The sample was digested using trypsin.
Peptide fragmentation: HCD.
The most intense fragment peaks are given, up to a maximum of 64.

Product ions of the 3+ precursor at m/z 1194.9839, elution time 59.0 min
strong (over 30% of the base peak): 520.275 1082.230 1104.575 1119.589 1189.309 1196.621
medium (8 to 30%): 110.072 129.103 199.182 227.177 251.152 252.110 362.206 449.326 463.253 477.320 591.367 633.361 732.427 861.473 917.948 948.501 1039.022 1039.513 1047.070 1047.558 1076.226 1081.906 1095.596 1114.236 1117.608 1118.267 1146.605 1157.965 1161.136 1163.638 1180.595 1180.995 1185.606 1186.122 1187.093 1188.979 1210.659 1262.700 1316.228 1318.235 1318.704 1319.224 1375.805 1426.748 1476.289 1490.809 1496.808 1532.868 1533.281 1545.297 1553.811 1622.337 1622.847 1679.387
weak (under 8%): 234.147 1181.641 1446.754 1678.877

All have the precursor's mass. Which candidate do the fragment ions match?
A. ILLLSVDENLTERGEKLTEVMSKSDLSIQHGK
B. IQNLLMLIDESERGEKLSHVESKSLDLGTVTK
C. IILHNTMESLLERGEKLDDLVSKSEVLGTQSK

C
Matched b and y ions by option: 4 for A, 0 for B and 25 for C.

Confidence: confident
Explained peaks: 110.072 is Imm-H, 129.103 is y1-H2O, 199.182 is a2, 227.177 is b2, 234.147 is y2, 251.152 is internal LH, 252.110 is internal HN, 362.206 is y3, 449.326 is a4, 463.253 is y4, 477.320 is b4, 520.275 is y5, 591.367 is b5, 633.361 is y6, 732.427 is y7, 861.473 is y8, 948.501 is y9, 1039.513 is b9, 1047.070 is b18^2, 1104.575 is b19^2, 1119.589 is y30^3, 1146.605 is y11-NH3, 1161.136 is b20^2, 1163.638 is y11, 1188.979 is prec-H2O^3, 1189.309 is prec-NH3^3, 1210.659 is b21^2, 1262.700 is y12, 1316.228 is y24^2, 1318.235 is b23^2, 1375.805 is y13, 1490.809 is y14, 1496.808 is y27^2, 1545.297 is y28-NH3^2, 1553.811 is y28^2, 1622.337 is y29^2, 1622.847 is y29^2 13C, 1678.877 is y30^2, 1679.387 is y30^2 13C